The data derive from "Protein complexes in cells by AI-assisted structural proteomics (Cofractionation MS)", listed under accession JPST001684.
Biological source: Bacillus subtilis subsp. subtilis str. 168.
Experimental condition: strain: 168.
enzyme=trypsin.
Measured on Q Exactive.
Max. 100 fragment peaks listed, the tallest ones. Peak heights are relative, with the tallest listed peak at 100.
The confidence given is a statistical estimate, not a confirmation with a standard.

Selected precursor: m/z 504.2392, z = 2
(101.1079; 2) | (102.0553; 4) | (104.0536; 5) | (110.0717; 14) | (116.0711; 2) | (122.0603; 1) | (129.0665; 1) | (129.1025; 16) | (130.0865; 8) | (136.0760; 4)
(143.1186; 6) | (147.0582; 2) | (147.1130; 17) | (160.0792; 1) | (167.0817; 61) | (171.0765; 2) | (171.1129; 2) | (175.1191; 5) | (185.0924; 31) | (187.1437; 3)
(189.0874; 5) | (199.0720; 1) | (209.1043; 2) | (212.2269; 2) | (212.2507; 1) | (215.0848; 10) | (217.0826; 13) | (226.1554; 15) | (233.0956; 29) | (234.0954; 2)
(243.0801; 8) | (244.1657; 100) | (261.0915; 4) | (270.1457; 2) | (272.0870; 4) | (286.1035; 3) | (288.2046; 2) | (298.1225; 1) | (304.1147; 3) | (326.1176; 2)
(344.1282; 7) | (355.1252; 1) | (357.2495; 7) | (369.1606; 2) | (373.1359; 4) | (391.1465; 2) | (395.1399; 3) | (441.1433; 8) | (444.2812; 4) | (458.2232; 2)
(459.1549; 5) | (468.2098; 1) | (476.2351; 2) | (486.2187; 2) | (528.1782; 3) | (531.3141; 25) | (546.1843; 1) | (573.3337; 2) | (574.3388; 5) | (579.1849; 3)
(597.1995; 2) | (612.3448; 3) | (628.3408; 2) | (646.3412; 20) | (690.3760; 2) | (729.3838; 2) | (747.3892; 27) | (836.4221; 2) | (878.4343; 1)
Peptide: EMTDSSLPK [0.99]
Mods: none; Precursor error: -0.3 ppm; Backbone bonds with an ion: 8 of 8; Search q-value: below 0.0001; From protein: Chromosomal replication initiator protein DnaA (dnaA, P05648); Protein positions: 396-404; Observed mass: 1006.464 Da; Order taken from the database: none
Fragment ions: 101.11 imm(K); 102.06 a1; 104.05 imm(M); 129.10 y1-H2O; 130.09 y1-NH3; 147.11 y1; 189.09 int(TD-CO); 199.07 int(TD-H2O); 217.08 int(TD); 226.16 y2-H2O; 233.10 a2; 243.08 b2-H2O; 244.17 y2; 261.09 b2; 286.10 int(TDS-H2O); 304.11 int(TDS); 344.13 b3-H2O; 357.25 y3; 391.15 int(TDSS); 444.28 y4; 459.15 b4-H2O; 531.31 y5; 546.18 b5-H2O; 646.34 y6; 729.38 y7-H2O; 747.39 y7; 878.43 y8